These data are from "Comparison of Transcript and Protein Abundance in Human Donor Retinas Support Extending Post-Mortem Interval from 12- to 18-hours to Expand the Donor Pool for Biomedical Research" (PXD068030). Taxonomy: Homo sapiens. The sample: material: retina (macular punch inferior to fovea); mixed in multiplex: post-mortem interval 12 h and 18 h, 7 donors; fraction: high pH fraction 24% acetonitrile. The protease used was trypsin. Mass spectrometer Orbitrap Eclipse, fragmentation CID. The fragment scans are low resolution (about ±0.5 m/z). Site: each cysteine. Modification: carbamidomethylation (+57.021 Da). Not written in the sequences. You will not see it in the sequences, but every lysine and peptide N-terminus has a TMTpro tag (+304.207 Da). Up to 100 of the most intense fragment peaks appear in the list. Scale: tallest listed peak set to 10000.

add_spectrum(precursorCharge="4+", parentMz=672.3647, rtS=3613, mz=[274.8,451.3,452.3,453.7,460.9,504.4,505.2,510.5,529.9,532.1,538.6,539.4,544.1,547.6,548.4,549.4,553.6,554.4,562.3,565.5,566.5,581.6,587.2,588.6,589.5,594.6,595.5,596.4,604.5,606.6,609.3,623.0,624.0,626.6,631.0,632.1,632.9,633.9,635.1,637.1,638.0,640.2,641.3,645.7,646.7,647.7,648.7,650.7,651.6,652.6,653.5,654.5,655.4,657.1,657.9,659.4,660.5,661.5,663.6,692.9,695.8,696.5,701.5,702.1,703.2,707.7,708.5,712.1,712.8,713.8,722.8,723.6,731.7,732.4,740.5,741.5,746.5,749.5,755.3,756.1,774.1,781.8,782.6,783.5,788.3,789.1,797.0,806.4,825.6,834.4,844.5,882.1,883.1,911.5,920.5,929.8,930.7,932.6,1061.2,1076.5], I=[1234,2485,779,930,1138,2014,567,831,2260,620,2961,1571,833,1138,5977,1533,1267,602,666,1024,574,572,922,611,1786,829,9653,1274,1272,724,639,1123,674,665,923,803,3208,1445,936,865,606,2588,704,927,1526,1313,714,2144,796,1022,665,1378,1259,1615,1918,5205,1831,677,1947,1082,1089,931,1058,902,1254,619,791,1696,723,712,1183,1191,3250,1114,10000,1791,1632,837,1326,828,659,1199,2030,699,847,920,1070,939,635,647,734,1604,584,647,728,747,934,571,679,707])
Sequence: EQLMNSSLGSGTASLRSN[Deamidated]PK [probable]
Modifications: deamidation on N18 | Elemental formula: C100[13C]14H194N28[15N]4O39S | Theoretical neutral mass: 2685.4253 Da | Error: +1.6 ppm | Share of listed intensity explained: 30% | Bond coverage: 10 of 19 | Species: Homo sapiens | Neutral mass: 2685.430 Da | Residues whose order the peaks leave open: E1-Q2, L3-M4, S10-S14, L15-S17
Labelled peaks:
451.3 y1
452.3 y1 isotope
510.5 y6²⁺
548.4 y2
549.4 y2 isotope
562.3 b2
632.9 b9²⁺
659.4 y10-H2O²⁺
663.6 y3
712.1 y11²⁺
731.7 y12-H2O²⁺
740.5 y12²⁺
797.0 y13²⁺
806.4 b4
834.4 b14²⁺
920.5 b5
1076.5 b7-H2O